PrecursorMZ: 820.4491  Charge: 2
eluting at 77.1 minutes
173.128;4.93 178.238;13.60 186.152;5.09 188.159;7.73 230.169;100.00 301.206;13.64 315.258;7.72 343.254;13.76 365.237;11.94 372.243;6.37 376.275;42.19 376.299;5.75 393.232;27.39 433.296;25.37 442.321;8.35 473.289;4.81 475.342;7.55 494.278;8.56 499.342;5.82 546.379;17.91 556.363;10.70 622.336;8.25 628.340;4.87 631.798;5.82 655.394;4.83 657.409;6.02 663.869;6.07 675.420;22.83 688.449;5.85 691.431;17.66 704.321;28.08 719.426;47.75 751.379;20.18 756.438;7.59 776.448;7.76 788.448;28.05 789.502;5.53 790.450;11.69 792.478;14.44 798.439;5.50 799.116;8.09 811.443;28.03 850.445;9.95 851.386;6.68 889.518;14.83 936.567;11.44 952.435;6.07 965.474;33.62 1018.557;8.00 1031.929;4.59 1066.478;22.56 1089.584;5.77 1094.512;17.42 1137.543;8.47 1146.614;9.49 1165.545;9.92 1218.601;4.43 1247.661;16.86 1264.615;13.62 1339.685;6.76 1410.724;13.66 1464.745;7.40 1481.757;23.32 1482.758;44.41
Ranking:
- (+229.16)-YTGAEVDELGK(+229.16) (99%)
PTMs: a TMT 6/10/11-plex tag on the N-terminus and a TMT 6/10/11-plex tag on K11
Formula: C67[13C]8H120N14[15N]2O24
From protein: Phosphatidylethanolamine-binding protein 1 (PEBP1, A0ABI7Z938)
Species: Felis catus
Measured neutral mass: 1638.884 Da
Stretches of unproven order: none
Assignments: whole tag = 230.17, a1 = 365.24, y1 = 376.28, b1 = 393.23, y2 = 433.30, b2 = 494.28, y3 = 546.38, b4 = 622.34, y4-H2O = 657.41, y4 = 675.42, b5 = 751.38, y5 = 790.45, precursor-H2O 2+ = 811.44, b6 = 850.45, y6 = 889.52, b7 = 965.47, y7 = 1018.56, y8 = 1089.58, b8 = 1094.51, y9 = 1146.61, y10 = 1247.66, b10 = 1264.62

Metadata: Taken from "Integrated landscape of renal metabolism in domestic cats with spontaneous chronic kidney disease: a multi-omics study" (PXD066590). Species sampled: Felis catus. Experimental condition: material: kidney cortex. The digestion used trypsin. For these measurements the instrument was Orbitrap Fusion Lumos.